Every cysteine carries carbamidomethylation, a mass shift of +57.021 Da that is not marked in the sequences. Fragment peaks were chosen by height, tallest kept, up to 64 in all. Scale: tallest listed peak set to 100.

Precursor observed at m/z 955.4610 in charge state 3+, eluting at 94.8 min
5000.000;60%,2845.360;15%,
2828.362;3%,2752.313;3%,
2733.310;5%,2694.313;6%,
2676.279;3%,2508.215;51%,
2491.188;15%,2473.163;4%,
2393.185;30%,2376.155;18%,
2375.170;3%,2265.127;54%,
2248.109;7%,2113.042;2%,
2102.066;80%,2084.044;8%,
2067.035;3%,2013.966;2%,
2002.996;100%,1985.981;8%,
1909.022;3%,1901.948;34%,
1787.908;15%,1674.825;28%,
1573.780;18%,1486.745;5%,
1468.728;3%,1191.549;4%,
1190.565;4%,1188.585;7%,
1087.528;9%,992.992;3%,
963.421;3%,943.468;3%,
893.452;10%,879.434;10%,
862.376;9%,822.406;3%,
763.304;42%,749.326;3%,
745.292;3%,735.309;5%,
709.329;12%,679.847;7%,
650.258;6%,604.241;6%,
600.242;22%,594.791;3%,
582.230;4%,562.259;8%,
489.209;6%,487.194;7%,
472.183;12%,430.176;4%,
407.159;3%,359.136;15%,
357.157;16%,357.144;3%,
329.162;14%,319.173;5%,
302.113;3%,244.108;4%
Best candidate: [+42.0106]-AGWDQYVTNLTSQGITHAGIFGADGSR
Estimated probability: 0.99
Modified residues: acetylation on the N-terminus
Precursor error: +3.0 ppm
Share of listed intensity explained: 84%
Bond coverage: 19 of 26
Precursor neutral mass: 2863.361 Da
Order not shown by the fragments: A1-G2, G14-I15, H17-A18, G22-D24, G25-R27
What each peak is: {"319.173": "y3", "562.259": "y6", "709.329": "y7", "822.406": "y8", "879.434": "y9", "1087.528": "y11", "1188.585": "y12", "594.791": "y12 2+", "679.847": "y14 2+", "1486.745": "y15", "1573.780": "y16", "1674.825": "y17", "1787.908": "y18", "1901.948": "y19", "2002.996": "y20", "2102.066": "y21", "2265.127": "y22", "2393.185": "y23", "2508.215": "y24", "2694.313": "y25", "357.157": "b3", "472.183": "b4", "600.242": "b5", "763.304": "b6", "862.376": "b7", "963.421": "b8", "1468.728": "y15-H2O", "1985.981": "y20-NH3", "992.992": "y20-H2O 2+", "2084.044": "y21-H2O", "2248.109": "y22-NH3", "2375.170": "y23-H2O", "2376.155": "y23-NH3", "2491.188": "y24-NH3", "2676.279": "y25-H2O", "2733.310": "y26-H2O", "582.230": "b5-H2O", "745.292": "b6-H2O", "329.162": "a3", "735.309": "a6", "244.108": "GW internal", "302.113": "WD internal", "359.136": "GWD internal", "407.159": "DQY internal", "430.176": "WDQ internal", "487.194": "GWDQ internal"}

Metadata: The specimen is from Adineta vaga. Proteins were cut into peptides with trypsin. Spectra from timsTOF Pro.